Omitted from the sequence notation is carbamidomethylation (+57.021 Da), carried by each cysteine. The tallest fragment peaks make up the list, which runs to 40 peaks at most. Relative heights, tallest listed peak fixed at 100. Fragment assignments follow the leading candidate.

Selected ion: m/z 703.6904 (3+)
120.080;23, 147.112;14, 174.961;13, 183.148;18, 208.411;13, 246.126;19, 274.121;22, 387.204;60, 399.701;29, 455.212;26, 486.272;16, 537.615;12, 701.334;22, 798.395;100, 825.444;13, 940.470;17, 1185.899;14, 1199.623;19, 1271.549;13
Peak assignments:
147.112: y1
798.395: y7
399.701: y7^2+
274.121: b2
387.204: b3
486.272: b4
825.444: b7
940.470: b8
246.126: a2
455.212: int(PLED)
Interpretation: CLLVPLEDVSNAPPEDVNK (prob. 0.90)
Modified residues: only the fixed ones
Elemental formula: C91H149N23O32S
Monoisotopic mass: 2108.0460 Da
Precursor error: +1.6 ppm
Bond coverage: 7 of 18
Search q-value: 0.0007
From protein: E3 ubiquitin-protein ligase bre-1 (rfp-1, P34537)
Taxon: Caenorhabditis elegans
Neutral mass: 2108.049 Da
Order not shown by the fragments: C1-L2, P5-E7, V9-A12, P13-N18

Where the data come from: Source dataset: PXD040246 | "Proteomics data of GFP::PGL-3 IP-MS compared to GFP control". This one is from Caenorhabditis elegans. Sample details: material: embryos; treatment: heat stress (26 °C); extract: GFP-Trap immunoprecipitation. Enzyme used for proteolysis: trypsin. Spectra were recorded on Orbitrap Exploris 480 using HCD fragmentation.